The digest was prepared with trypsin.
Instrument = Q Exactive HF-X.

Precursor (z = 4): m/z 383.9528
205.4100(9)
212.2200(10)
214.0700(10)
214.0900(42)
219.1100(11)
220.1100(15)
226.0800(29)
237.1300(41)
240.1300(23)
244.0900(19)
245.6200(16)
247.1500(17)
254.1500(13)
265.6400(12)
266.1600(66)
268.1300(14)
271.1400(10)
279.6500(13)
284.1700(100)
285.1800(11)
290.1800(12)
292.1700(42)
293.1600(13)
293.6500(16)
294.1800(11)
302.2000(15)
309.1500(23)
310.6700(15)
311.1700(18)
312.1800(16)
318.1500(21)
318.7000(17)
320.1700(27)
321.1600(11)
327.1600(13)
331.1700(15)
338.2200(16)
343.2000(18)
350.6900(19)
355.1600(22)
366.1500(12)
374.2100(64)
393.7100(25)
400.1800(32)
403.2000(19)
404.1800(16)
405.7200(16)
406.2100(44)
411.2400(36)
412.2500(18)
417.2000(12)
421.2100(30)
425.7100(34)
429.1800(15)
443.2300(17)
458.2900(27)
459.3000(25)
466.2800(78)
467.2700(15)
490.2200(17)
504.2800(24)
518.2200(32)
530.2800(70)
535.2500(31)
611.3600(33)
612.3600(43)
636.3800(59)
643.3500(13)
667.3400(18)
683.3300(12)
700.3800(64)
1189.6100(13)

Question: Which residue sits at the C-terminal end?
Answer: The residue is lysine (K).

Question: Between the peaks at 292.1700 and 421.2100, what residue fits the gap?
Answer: Delta = 129.0400; match: glutamate (E) (residue mass 129.0426).

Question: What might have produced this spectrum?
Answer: YKENLGQGIM[Oxidation]VHK
Est. probability: 99%
Runners-up: none found

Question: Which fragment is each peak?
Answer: [(284.1700, "y2"), (530.2800, "y4"), (265.6400, "y4++"), (643.3500, "y5"), (700.3800, "y6"), (350.6900, "y6++"), (443.2300, "y8++"), (292.1700, "b2"), (421.2100, "b3"), (535.2500, "b4"), (268.1300, "b4++"), (266.1600, "y2-H2O"), (466.2800, "y4-CH4SO"), (636.3800, "y6-CH4SO"), (406.2100, "y7-NH3++"), (403.2000, "b3-H2O"), (404.1800, "b3-NH3"), (518.2200, "b4-NH3"), (318.1500, "int GIM[Oxidation]")]